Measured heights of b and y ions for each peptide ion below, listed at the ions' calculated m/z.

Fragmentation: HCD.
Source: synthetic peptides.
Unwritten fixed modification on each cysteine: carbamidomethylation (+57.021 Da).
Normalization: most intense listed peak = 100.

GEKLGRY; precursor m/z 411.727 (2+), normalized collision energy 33
182.081 [6] [y1]
187.071 [8] [b2]
315.166 [1] [b3]
318.695 [12] [y5++]
321.190 [3] [b6++]
338.182 [2] [y2]
383.216 [1] [y6++]
395.204 [48] [y3]
428.250 [6] [b4]
508.288 [100] [y4]
636.383 [41] [y5]

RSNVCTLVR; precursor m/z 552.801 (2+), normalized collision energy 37
175.119 [100] [y1]
229.130 [3] [b4++]
244.140 [3] [b2]
274.187 [6] [y2]
309.145 [4] [b5++]
358.183 [6] [b3]
359.669 [5] [b6++]
387.271 [4] [y3]
457.252 [9] [b4]
488.319 [7] [y4]
617.282 [9] [b5]
648.350 [14] [y5]
718.330 [31] [b6]
747.418 [9] [y6]
831.414 [31] [b7]
861.461 [14] [y7]
930.483 [18] [b8]
948.493 [30] [y8]

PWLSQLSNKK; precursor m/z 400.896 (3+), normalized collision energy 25
147.113 [7] [y1]
238.645 [10] [y4++]
275.208 [8] [y2]
284.139 [37] [b2]
295.187 [10] [y5++]
359.216 [3] [y6++]
389.251 [14] [y3]
397.223 [27] [b3]
402.732 [13] [y7++]
459.274 [37] [y8++]
476.283 [100] [y4]
484.255 [20] [b4]
552.314 [49] [y9++]
589.367 [44] [y5]
612.314 [30] [b5]
717.425 [6] [y6]
725.398 [3] [b6]
804.457 [23] [y7]
917.541 [4] [y8]

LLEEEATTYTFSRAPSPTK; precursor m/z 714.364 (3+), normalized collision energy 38
147.113 [34] [y1]
227.175 [78] [b2]
248.160 [17] [y2]
345.213 [67] [y3]
356.218 [11] [b3]
432.245 [12] [y4]
485.261 [3] [b4]
495.772 [4] [y9++]
529.298 [25] [y5]
546.296 [11] [y10++]
600.335 [18] [y6]
627.828 [17] [y11++]
678.351 [18] [y12++]
728.875 [16] [y13++]
756.436 [11] [y7]
764.394 [17] [y14++]
828.915 [9] [y15++]
843.468 [38] [y8]
893.436 [9] [y16++]
957.958 [8] [y17++]
990.537 [61] [y9]
1091.584 [100] [y10]
1254.648 [64] [y11]
1298.615 [3] [b11]
1355.695 [53] [y12]
1456.743 [33] [y13]
1527.780 [13] [y14]
1656.823 [4] [y15]

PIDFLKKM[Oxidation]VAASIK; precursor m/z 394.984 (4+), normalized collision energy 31
147.113 [65] [y1]
174.118 [2] [y3++]
209.637 [2] [y4++]
211.144 [24] [b2]
245.155 [2] [y5++]
260.197 [30] [y2]
326.171 [55] [b3]
330.521 [3] [b8+++]
347.229 [43] [y3]
363.544 [4] [b9+++]
387.223 [3] [b10+++]
417.921 [7] [y11+++]
418.266 [100] [y4]
421.760 [9] [b7++]
432.255 [5] [y8++]
439.913 [1] [b12+++]
456.264 [6] [y12+++]
473.239 [30] [b4]
489.303 [36] [y5]
493.958 [4] [y13+++]
495.278 [7] [b8++]
496.302 [19] [y9++]
544.812 [4] [b9++]
552.844 [10] [y10++]
580.331 [2] [b10++]
586.324 [5] [b5]
588.372 [7] [y6]
615.849 [2] [b11++]
626.378 [10] [y11++]
659.365 [2] [b12++]
683.892 [16] [y12++]
714.419 [3] [b6]
842.513 [2] [b7]
863.502 [3] [y8]

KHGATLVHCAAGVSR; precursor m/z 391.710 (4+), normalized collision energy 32
175.119 [24] [y1]
181.113 [3] [y3++]
197.614 [2] [b4++]
248.137 [2] [b5++]
262.151 [93] [y2]
266.161 [8] [b2]
282.164 [4] [b8+++]
304.679 [1] [b6++]
323.183 [4] [b3]
335.508 [8] [b9+++]
359.187 [4] [b10+++]
361.219 [23] [y3]
394.220 [5] [b4]
418.241 [100] [y4]
422.743 [24] [b8++]
429.206 [23] [y8++]
478.740 [4] [y9++]
479.246 [3] [y14+++]
489.278 [33] [y5]
495.267 [6] [b5]
502.758 [15] [b9++]
535.282 [2] [y10++]
538.277 [9] [b10++]
560.315 [18] [y6]
573.795 [3] [b11++]
585.806 [1] [y11++]
602.306 [2] [b12++]
608.352 [5] [b6]
707.420 [12] [b7]
720.346 [28] [y7]
844.479 [4] [b8]
857.405 [5] [y8]

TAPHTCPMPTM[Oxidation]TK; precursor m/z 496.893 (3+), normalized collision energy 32
147.113 [6] [y1]
173.092 [22] [b2]
248.160 [5] [y2]
270.145 [1] [b3]
297.152 [12] [y5++]
334.645 [12] [b6++]
383.171 [19] [b7++]
395.196 [9] [y3]
407.204 [2] [b4]
411.198 [6] [y7++]
508.251 [2] [b5]
593.296 [100] [y5]
610.267 [11] [y10++]
658.793 [10] [y11++]
668.282 [32] [b6]
694.312 [1] [y12++]
765.335 [2] [b7]
821.390 [9] [y7]
981.420 [2] [y8]
1082.468 [5] [y9]

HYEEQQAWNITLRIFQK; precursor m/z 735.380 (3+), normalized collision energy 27
147.113 [28] [y1]
275.171 [7] [y2]
301.130 [78] [b2]
344.140 [8] [b5++]
408.170 [23] [b6++]
422.240 [7] [y3]
430.172 [4] [b3]
443.688 [22] [b7++]
453.282 [4] [y7++]
536.728 [16] [b8++]
559.215 [5] [b4]
566.846 [16] [y9++]
650.291 [24] [b10++]
659.885 [21] [y10++]
687.273 [14] [b5]
691.425 [11] [y5]
695.404 [7] [y11++]
759.433 [15] [y12++]
804.509 [12] [y6]
815.332 [25] [b6]
823.462 [17] [y13++]
835.408 [16] [b13++]
886.369 [57] [b7]
887.984 [22] [y14++]
891.950 [20] [b14++]
905.557 [55] [y7]
952.505 [100] [y15++]
965.484 [28] [b15++]
1018.641 [15] [y8]
1029.513 [36] [b16++]
1034.036 [96] [y16++]
1072.448 [8] [b8]
1132.684 [38] [y9]
1186.491 [18] [b9]
1318.763 [4] [y10]

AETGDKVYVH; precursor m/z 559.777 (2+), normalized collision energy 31
156.077 [100] [y1]
201.087 [35] [b2]
255.145 [14] [y2]
302.135 [5] [b3]
380.703 [3] [y6++]
409.214 [6] [y7++]
418.208 [13] [y3]
459.738 [77] [y8++]
474.183 [4] [b5]
517.277 [9] [y4]
524.259 [16] [y9++]
602.278 [5] [b6]
645.372 [9] [y5]
701.346 [13] [b7]
760.399 [5] [y6]
817.420 [19] [y7]
864.410 [15] [b8]
918.468 [29] [y8]
963.478 [23] [b9]

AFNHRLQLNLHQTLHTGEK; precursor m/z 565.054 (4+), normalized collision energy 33
147.113 [84] [y1]
219.113 [52] [b2]
276.155 [12] [y2]
286.145 [12] [y5++]
333.177 [32] [y3]
342.687 [12] [y6++]
393.211 [12] [y7++]
434.225 [68] [y4]
490.775 [24] [b8++]
491.600 [20] [b12+++]
525.770 [20] [y9++]
547.796 [72] [b9++]
571.283 [44] [y5]
604.338 [44] [b10++]
608.664 [12] [b15+++]
626.316 [12] [b5]
642.347 [60] [b16+++]
661.354 [16] [b17+++]
672.868 [28] [b11++]
680.368 [100] [y17+++]
684.367 [36] [y6]
704.368 [24] [b18+++]
729.391 [24] [y18+++]
785.415 [64] [y7]
843.963 [16] [b14++]
913.474 [28] [y8]
1207.669 [16] [b10]

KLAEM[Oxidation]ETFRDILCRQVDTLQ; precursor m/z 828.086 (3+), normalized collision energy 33
147.076 [100] [y1]
242.186 [15] [b2]
260.160 [20] [y2]
313.223 [7] [b3]
361.208 [2] [y3]
442.266 [3] [b4]
619.298 [7] [b10++]
703.362 [3] [y6]
718.344 [3] [b6]
732.382 [3] [b12++]
832.433 [5] [y13++]
859.463 [5] [y7]
882.957 [11] [y14++]
947.478 [8] [y15++]
1019.494 [3] [y8]
1020.996 [8] [y16++]
1061.525 [10] [b17++]
1085.517 [7] [y17++]
1112.048 [7] [b18++]
1121.036 [34] [y18++]
1122.561 [10] [b9]
1132.578 [3] [y9]
1168.590 [8] [b19++]
1177.578 [18] [y19++]
1245.662 [3] [y10]

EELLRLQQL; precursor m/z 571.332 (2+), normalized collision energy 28
132.102 [32] [y1]
259.092 [86] [b2]
260.160 [52] [y2]
372.177 [25] [b3]
377.727 [4] [b6++]
388.219 [7] [y3]
441.756 [6] [b7++]
442.290 [5] [y7++]
485.261 [2] [b4]
501.303 [6] [y4]
505.785 [19] [b8++]
641.362 [40] [b5]
657.404 [74] [y5]
754.446 [34] [b6]
770.488 [79] [y6]
882.504 [94] [b7]
883.572 [100] [y7]
1010.563 [19] [b8]
1012.615 [5] [y8]

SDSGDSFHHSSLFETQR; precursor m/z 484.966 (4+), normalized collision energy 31
175.119 [31] [y1]
202.616 [2] [y3++]
203.066 [44] [b2]
290.098 [7] [b3]
303.178 [21] [y2]
340.672 [9] [y5++]
347.120 [2] [b4]
404.225 [83] [y3]
462.147 [2] [b5]
529.202 [14] [b10++]
533.268 [100] [y4]
552.775 [4] [y9++]
572.718 [19] [b11++]
621.305 [7] [y10++]
629.260 [8] [b12++]
680.336 [52] [y5]
702.794 [2] [b13++]
738.355 [2] [y12++]
793.420 [7] [y6]
795.868 [6] [y13++]
824.379 [8] [y14++]
880.452 [4] [y7]
967.484 [7] [y8]
1104.543 [5] [y9]
1144.429 [2] [b11]